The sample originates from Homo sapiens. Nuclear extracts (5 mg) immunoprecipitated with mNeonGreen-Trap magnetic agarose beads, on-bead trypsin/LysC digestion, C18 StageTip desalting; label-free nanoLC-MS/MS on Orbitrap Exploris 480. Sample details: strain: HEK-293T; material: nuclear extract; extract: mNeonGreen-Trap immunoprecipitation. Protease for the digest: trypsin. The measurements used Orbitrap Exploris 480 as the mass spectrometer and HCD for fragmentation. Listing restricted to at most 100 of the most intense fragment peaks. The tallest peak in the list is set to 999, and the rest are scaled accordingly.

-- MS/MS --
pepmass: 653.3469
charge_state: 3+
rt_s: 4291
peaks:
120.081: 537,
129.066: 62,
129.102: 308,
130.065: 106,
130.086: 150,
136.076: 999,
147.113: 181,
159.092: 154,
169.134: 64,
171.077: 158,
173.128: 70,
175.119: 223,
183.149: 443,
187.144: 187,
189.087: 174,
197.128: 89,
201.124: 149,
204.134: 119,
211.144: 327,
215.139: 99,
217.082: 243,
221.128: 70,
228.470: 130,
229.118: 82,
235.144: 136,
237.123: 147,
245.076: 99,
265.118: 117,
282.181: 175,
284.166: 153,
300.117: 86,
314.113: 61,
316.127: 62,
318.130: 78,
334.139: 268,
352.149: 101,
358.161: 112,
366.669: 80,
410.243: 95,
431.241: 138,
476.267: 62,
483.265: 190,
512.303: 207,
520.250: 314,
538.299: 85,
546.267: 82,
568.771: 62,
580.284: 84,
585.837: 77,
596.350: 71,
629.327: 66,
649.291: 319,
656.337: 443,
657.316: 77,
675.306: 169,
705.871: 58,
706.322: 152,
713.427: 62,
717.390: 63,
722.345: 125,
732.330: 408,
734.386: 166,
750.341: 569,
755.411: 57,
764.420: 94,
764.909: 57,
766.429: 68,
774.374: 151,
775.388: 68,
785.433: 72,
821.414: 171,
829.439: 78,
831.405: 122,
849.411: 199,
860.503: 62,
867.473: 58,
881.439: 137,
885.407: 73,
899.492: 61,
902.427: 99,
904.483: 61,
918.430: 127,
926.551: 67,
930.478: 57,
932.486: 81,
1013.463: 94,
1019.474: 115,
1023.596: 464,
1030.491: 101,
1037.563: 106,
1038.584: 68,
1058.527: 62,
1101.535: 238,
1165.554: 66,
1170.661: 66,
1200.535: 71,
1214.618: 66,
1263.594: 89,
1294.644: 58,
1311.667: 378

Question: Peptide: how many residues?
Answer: Number of residues: 17.

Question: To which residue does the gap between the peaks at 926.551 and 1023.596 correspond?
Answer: The gap equals 97.045 and corresponds to proline (P), which has a residue mass of 97.053.

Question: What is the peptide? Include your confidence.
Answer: TDTLEDLFPTTKIPNPR [99%]

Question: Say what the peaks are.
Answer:
  120.081 immonium F
  1023.596 y9
  217.082 b2
  175.119 y1
  512.303 y9^2
  483.265 y4
  189.087 a2
  764.420 y13^2
  300.117 b3-H2O
  318.130 b3
  585.837 y10^2
  596.350 y5
  926.551 y8
  1170.661 y10
  755.411 y13-H2O^2
Probably co-isolated: RTFDETVSTYVPLAQQVEDFHK, charge 4, m/z 653.32; its peaks: y1 147.113, y3 431.241, b4 520.250, y4 546.267, b5 649.291, y5 675.306, b6 750.341, y6 774.374, b7 849.411, y8 1030.491, y9 1101.535, y10 1214.618, y11 1311.667